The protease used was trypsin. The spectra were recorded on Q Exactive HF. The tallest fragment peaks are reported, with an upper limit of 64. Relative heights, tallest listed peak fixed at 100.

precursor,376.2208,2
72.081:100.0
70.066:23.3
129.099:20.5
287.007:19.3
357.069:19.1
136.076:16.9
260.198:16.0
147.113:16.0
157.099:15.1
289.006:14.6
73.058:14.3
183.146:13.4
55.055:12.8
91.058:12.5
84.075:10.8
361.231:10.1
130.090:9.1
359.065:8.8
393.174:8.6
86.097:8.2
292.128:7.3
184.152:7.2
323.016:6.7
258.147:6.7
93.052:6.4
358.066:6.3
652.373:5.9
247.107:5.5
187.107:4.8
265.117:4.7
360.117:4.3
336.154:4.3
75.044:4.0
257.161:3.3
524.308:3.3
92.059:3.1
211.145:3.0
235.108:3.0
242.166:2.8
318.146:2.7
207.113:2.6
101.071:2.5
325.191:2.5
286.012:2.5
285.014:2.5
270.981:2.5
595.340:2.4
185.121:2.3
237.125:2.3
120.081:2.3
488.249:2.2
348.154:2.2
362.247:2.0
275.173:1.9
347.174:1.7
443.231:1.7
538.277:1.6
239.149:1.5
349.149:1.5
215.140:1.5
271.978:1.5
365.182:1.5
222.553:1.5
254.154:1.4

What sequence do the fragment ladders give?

The precursor ion (m/z 376.2208, charge 2+) has a neutral mass of 750.427 Da.

y series (read from the C-terminus; start 19.018, water plus a proton):
y1 147.113: +128.095 = K
y2 260.198: +113.085 = L/I
y4 524.308: +264.110 = perhaps T + Y (order unknown)
y5 595.340: +71.032 = A
y6 652.373: +57.033 = G
Remaining mass between the last y ion and MH+: 99.06 = V

From these steps alone: VGA[264.110]LK. Read L as L or I.

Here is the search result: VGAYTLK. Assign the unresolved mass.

264.110 = YT (calculated 264.111)
The peptide's calculated mass is 750.428 Da.

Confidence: very high, 98%
Ion assignments: 72.081 [immonium V] | 86.097 [immonium L/I] | 136.076 [immonium Y] | 147.113 [y1] | 157.099 [b2] | 260.198 [y2] | 292.128 [GAY internal] | 318.146 [AYT-H2O internal] | 336.154 [AYT internal] | 524.308 [y4] | 595.340 [y5] | 652.373 [y6]